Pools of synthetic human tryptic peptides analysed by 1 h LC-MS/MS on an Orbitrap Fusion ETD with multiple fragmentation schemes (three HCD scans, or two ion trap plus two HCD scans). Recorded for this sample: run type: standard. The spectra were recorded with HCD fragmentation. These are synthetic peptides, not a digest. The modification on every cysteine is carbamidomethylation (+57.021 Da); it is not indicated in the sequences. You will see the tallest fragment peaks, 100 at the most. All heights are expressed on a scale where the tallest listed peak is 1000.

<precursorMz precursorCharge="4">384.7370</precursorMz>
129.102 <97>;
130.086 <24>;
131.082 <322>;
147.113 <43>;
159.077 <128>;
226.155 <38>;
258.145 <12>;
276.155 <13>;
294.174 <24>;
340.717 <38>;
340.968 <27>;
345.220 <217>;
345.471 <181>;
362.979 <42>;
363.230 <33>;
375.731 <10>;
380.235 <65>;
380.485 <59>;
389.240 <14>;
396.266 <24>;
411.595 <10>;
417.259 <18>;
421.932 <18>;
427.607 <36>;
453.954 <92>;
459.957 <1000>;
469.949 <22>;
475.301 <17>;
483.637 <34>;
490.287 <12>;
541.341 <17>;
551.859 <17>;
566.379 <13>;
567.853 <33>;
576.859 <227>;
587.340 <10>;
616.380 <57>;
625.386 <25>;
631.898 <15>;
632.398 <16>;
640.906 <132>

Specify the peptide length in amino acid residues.
It has 14 residues.

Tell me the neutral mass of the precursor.
Evaluating 4 × (m/z − 1.00728) gives 1534.919 Da.

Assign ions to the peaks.
  147.113 y1 +K
  276.155 y2 +E
  389.240 y3 +L
  490.287 y4 +T
  587.340 y5 +P
  294.174 y5^2+
  541.341 y9^2+
  576.859 y10^2+ +A
  640.906 y11^2+ +K
  427.607 y11^3+
  459.957 y12^3+ +P
  345.220 y12^4+
  483.637 y13^3+ +A
  362.979 y13^4+
  159.077 b2 +SA
  475.301 b9^2+
  129.102 y1-H2O
  130.086 y1-NH3
  258.145 y2-H2O
  567.853 y10-H2O^2+
  631.898 y11-H2O^2+
  632.398 y11-NH3^2+
  131.082 a2
  380.235 precursor-H2O^4+
  380.485 precursor-NH3^4+
  226.155 int PK
  566.379 int PKALR
  345.471 y12^4+ iso1
  363.230 y13^4+ iso1

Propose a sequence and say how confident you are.
SAPKALRPKPTLEK [99%]